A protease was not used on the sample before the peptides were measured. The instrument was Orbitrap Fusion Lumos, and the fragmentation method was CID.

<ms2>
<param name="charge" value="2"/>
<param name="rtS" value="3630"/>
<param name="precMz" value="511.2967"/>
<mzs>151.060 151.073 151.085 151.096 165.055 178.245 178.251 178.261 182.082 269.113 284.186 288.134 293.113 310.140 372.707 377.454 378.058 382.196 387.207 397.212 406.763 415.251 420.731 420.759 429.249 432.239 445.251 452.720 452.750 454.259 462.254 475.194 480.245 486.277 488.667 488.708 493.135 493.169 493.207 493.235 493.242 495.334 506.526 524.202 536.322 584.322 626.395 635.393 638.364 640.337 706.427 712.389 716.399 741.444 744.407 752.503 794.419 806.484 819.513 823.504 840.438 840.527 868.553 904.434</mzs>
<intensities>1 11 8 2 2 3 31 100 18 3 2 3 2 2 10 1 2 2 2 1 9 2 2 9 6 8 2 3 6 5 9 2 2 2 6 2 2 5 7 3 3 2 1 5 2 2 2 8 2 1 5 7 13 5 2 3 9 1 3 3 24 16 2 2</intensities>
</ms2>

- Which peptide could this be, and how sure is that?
  1. MALAVRVVY: 0.99

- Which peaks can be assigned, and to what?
  182.08 (y1), 387.21 (b4), 420.76 (b8²⁺), 486.28 (b5), 536.32 (y4), 635.39 (y5), 706.43 (y6), 741.44 (b7), 819.51 (y7), 840.53 (b8)

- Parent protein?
  Selenoprotein W (SELENOW, P63302), residues 1 to 9.

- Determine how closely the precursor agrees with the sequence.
  -0.2 ppm, based on a calculated m/z of 511.2968.